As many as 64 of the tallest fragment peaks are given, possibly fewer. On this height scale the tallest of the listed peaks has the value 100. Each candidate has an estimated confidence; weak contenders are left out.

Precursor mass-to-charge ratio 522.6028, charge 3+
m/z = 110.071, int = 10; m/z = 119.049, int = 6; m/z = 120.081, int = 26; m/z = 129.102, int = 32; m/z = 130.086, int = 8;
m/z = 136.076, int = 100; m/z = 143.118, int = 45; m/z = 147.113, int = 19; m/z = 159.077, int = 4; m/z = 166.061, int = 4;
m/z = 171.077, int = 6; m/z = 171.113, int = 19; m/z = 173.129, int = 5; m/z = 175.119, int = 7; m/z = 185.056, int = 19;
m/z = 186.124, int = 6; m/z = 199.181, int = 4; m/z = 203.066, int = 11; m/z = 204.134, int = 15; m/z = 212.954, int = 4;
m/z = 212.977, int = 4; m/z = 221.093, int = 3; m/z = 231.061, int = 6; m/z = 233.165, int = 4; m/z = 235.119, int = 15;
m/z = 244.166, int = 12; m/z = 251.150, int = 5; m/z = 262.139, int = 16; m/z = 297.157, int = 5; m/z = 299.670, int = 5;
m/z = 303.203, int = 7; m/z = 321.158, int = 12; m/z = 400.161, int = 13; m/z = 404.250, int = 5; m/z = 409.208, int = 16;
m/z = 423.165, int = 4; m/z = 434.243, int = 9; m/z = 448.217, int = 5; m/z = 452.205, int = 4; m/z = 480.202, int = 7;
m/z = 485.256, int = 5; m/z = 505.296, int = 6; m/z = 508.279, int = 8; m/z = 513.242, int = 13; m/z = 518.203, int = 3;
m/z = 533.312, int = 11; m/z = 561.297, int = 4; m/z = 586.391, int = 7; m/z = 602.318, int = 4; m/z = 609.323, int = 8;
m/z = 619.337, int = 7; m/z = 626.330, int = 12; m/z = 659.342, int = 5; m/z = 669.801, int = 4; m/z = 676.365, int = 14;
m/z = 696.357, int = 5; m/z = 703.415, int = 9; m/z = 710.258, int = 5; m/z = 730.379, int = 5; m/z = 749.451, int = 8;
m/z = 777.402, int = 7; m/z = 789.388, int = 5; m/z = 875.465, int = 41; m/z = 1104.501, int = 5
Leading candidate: FDHILYTGNTTVGK
Confidence in the match: 99%
Mods: none
Chemical formula: C71H108N18O22
Calculated monoisotopic mass: 1564.7886 Da
Cleavages seen: 11 of 13
Source protein: Aldehyde dehydrogenase family 3 member A2 (ALDH3A2, A0A3Q1LJ52)
Species: Bos taurus
Measured neutral mass: 1564.787 Da
Order not shown by the fragments: F1-H3
Ions assigned:
immonium Y	136.076
y1-H2O	129.102
immonium F	120.081
y1	147.113
y2	204.134
y7	676.365
b3	400.161
b4	513.242
b5	626.330
immonium H	110.071
y1-NH3	130.086
y6	619.337
y3	303.203
y8	777.402
y2-H2O	186.124
y5	505.296
y4	404.250
b6	789.388
y7-NH3	659.342
y6-NH3	602.318
Likely co-fragmented peptide: DDPHAC(+71.04)YSTVFDK (3+, m/z 523.56): b2 231.061, y2 262.139, y3 409.208, y4 508.279, y5 609.323, y6 696.357, b6 710.258, y9 1104.501

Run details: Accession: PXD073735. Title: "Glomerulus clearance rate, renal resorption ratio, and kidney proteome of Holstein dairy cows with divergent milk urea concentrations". The sample analysed here came from Bos taurus. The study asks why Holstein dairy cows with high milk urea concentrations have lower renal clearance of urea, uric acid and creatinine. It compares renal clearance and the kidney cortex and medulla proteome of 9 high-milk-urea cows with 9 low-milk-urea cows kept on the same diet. Experimental condition: strain: German Holstein; material: kidney cortex and medulla; medium: total mixed ration, 15% crude protein. The protease here was trypsin. Spectrometer: Q Exactive HF.